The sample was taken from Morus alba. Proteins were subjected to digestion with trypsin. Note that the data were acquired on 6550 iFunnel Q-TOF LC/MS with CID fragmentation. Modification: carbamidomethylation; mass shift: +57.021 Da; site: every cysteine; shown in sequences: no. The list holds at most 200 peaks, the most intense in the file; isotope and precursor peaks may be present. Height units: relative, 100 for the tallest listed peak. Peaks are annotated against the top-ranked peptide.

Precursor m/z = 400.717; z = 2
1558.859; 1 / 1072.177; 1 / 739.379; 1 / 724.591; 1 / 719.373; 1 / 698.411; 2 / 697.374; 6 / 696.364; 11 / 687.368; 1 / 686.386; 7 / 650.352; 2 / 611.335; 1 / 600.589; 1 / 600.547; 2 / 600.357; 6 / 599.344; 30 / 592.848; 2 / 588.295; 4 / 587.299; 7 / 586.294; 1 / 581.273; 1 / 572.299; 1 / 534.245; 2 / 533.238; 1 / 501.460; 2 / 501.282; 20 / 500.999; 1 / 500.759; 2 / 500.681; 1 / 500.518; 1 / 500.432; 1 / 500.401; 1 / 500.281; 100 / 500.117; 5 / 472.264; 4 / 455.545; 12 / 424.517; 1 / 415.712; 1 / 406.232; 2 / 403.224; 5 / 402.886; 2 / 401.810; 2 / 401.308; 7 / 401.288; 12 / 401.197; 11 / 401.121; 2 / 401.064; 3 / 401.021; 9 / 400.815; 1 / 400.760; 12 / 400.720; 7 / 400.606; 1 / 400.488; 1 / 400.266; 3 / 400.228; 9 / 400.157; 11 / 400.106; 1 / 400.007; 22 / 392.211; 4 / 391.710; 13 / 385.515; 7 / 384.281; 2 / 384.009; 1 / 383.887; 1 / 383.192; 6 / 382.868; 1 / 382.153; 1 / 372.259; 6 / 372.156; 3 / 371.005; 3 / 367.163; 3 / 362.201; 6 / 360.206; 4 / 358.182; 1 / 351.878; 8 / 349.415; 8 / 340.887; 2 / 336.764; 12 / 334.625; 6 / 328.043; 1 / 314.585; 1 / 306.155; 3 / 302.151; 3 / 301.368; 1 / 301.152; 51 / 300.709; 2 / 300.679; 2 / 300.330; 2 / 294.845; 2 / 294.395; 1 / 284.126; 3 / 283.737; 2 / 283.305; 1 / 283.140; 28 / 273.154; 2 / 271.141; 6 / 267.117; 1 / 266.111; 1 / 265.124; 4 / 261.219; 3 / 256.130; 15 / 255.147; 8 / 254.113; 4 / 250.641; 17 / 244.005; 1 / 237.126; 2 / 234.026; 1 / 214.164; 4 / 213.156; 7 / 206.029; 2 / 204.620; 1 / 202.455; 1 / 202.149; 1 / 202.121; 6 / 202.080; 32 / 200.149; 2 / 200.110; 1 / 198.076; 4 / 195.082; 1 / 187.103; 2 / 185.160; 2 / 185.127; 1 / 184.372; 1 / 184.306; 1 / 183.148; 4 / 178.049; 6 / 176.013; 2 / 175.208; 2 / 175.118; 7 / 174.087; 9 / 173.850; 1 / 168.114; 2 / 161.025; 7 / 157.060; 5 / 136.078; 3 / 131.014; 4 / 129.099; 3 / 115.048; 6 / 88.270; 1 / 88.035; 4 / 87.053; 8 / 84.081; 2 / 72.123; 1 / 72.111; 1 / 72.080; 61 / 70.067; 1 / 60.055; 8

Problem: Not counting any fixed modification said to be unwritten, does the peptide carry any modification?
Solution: No.

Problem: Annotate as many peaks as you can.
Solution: 175.118 = y(1); 403.224 = y(3); 500.281 = y(4); 250.641 = y(4)^2; 599.344 = y(5); 686.386 = y(6); 202.080 = b(2); 301.152 = b(3); 283.140 = b(3)-H2O; 284.126 = b(3)-NH3; 87.053 = a(1); 174.087 = a(2); 273.154 = a(3); 391.710 = parent-H2O^2; 70.067 = immonium P; 72.080 = immonium V; 392.211 = parent-H2O^2 isotope

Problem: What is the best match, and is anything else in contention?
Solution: NSVPLDR
Certainty: 0.95

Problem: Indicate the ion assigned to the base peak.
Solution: What appears at m/z 500.281 is y(4), namely the last 4 residues (PLDR), charge 1+.

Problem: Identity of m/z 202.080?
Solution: The ion at m/z 202.080 is b(2), corresponding to the first 2 residues (NS), charge 1+.